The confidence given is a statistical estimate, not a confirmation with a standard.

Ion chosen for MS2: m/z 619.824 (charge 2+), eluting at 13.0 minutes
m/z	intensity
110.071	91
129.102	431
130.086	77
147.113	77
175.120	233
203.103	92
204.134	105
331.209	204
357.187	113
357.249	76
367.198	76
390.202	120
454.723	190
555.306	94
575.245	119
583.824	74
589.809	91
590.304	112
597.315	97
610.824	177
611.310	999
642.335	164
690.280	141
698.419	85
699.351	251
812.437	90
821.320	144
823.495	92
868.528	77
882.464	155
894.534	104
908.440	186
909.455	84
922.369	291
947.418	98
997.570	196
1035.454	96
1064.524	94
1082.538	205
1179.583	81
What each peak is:
imm H: 110.07
y1: 175.12
y3: 331.21
b3: 357.19
b6++: 390.20
b7++: 454.72
y5: 597.32
precursor-H2O++: 610.82
precursor-NH3++: 611.31
b5: 642.34
y7: 882.46
b7: 908.44
b9: 1064.52
y9: 1082.54
Peptide matches:
  RAEWVHEVGR [0.99]
Elemental formula: C54H83N19O15
Cleavages seen: 6 of 9
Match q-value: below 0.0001
Organism: Akkermansia muciniphila
Another precursor seems to contribute: LKEAVAAAQPLK, 2+, precursor 619.88. Ions: y1 147.11, y3 357.25, y7 698.42, y9 868.53, y10 997.57

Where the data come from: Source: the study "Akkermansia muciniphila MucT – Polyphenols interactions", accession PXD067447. The sample was obtained from Akkermansia muciniphila ATCC BAA-835. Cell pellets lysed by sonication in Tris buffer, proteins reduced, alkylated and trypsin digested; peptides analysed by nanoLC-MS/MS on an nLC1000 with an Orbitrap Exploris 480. The sample: strain: MucT (ATCC BAA-835); material: cells; medium: basal medium; treatment: vehicle control; time: 21 h. Protease for the digest: trypsin. Instrument used: Orbitrap Exploris 480. Fragmentation used: HCD.